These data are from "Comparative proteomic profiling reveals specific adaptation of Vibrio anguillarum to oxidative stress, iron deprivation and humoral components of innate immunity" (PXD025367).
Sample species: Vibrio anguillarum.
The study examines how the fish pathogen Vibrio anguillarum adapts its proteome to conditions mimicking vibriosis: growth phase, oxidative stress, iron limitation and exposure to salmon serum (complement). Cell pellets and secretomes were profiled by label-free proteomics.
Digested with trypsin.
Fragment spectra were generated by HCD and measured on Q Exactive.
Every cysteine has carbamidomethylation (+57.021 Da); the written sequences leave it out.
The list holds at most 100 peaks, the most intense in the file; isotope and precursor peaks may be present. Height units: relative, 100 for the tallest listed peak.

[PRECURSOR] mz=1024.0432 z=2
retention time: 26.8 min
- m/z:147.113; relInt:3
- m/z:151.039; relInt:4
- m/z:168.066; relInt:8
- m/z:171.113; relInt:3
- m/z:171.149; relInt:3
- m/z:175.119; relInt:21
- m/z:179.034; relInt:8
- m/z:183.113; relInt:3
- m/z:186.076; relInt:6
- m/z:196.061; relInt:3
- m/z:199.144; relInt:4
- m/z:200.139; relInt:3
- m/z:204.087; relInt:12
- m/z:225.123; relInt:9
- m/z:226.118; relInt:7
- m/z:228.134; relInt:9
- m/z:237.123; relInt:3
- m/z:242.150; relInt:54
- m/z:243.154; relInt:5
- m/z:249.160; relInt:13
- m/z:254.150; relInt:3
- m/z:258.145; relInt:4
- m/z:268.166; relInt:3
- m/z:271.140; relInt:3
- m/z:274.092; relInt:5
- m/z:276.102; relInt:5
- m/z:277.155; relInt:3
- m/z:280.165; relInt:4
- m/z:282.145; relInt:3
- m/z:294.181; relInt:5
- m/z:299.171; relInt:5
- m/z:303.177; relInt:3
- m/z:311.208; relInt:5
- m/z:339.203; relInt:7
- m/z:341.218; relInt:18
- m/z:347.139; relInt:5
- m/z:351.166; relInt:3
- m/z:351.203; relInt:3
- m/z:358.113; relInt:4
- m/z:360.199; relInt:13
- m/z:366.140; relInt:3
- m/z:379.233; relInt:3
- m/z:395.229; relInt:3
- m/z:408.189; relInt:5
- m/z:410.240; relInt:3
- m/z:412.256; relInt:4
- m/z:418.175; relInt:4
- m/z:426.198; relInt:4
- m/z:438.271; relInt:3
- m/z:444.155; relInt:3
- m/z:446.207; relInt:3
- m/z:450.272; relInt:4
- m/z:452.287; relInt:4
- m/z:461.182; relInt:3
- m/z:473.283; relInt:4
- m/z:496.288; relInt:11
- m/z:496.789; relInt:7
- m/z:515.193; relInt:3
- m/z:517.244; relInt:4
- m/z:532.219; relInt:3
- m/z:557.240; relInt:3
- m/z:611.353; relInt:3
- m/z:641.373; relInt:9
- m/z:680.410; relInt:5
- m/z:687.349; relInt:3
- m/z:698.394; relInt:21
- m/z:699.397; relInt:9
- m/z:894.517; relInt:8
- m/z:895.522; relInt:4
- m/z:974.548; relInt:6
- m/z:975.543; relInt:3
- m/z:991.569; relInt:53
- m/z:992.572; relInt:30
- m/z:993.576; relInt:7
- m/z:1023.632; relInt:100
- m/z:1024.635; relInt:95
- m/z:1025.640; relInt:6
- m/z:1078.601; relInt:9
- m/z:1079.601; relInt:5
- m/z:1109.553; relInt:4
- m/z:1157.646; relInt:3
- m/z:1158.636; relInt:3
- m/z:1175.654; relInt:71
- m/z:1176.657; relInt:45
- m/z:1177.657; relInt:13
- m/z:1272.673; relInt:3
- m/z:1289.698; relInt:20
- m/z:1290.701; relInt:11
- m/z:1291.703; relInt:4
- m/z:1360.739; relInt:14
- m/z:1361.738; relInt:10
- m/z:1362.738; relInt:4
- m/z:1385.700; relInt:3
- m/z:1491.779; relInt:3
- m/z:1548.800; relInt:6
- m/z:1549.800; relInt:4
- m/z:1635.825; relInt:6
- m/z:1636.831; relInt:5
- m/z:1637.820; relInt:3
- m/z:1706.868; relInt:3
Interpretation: LQVASGMANPSPPVGPALGQR
ID confidence: 0.99
Modifications: none
Monoisotopic mass: 2046.0680 Da
Error: +1.9 ppm
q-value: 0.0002
Protein match: Large ribosomal subunit protein uL11 (rplK, A0A191W0Y8)
Location: 11-31
Protein's organism: Vibrio anguillarum
Neutral mass: 2046.072 Da
Order taken from the database: L1-Q2, P13-V14, P16-A17
Peak labels: 171.113 (internal VA); 175.119 (y1); 200.139 (internal QV-CO); 225.123 (b2-NH3); 226.118 (internal GPA); 228.134 (internal QV); 242.150 (b2); 243.154 (b2+i); 254.150 (internal PVG); 258.145 (internal VAS); 276.102 (internal SGM); 282.145 (internal PSP); 294.181 (internal PPV); 299.171 (internal QVA); 303.177 (y2); 339.203 (internal GPAL); 341.218 (b3); 347.139 (internal ASGM); 351.203 (internal PPVG); 360.199 (y3); 395.229 (b4-NH3); 412.256 (b4); 473.283 (y4); 496.288 (y10(2+)); 496.789 (y10(2+)+i); 641.373 (y6); 687.349 (b7); 698.394 (y7); 699.397 (y7+i); 894.517 (y9); 895.522 (y9+i); 974.548 (y10-NH3); 975.543 (y10-NH3+i); 991.569 (y10); 992.572 (y10+i); 993.576 (y10+2i); 1078.601 (y11); 1079.601 (y11+i); 1157.646 (y12-H2O); 1158.636 (y12-NH3); 1175.654 (y12); 1176.657 (y12+i); 1177.657 (y12+2i); 1272.673 (y13-NH3); 1289.698 (y13); 1290.701 (y13+i); 1291.703 (y13+2i); 1360.739 (y14); 1361.738 (y14+i); 1362.738 (y14+2i); 1491.779 (y15); 1548.800 (y16); 1549.800 (y16+i); 1635.825 (y17); 1636.831 (y17+i); 1706.868 (y18)